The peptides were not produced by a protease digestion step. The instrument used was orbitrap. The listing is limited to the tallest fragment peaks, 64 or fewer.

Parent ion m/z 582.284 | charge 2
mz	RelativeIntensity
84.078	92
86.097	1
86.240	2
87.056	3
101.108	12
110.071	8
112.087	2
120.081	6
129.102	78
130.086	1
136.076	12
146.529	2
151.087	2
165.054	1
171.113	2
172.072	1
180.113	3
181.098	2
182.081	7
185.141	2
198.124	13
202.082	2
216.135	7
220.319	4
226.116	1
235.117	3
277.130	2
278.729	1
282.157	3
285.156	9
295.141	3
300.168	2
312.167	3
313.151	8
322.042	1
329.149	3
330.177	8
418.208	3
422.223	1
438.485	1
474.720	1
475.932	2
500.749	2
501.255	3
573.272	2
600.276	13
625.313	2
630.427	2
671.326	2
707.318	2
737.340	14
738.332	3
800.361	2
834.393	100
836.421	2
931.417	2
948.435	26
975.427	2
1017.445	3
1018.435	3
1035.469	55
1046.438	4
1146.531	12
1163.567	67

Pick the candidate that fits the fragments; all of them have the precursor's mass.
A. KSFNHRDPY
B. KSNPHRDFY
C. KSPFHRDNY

Candidate B.

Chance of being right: 99%
Labelled peaks: 87.056 is imm N | 101.108 is a1 | 110.071 is imm H | 112.087 is imm R-17 | 120.081 is imm F | 136.076 is imm Y | 182.081 is y1 | 198.124 is b2-18 | 202.082 is internal SN | 216.135 is b2 | 235.117 is internal PH | 312.167 is b3-18 | 313.151 is b3-17 | 329.149 is y2 | 330.177 is b3 | 418.208 is b7^2 | 474.720 is y7^2 | 573.272 is parent-18^2 | 600.276 is y4 | 737.340 is y5 | 834.393 is y6 | 931.417 is y7-17 | 948.435 is y7 | 1017.445 is y8-18 | 1018.435 is y8-17 | 1035.469 is y8 | 1163.567 is parent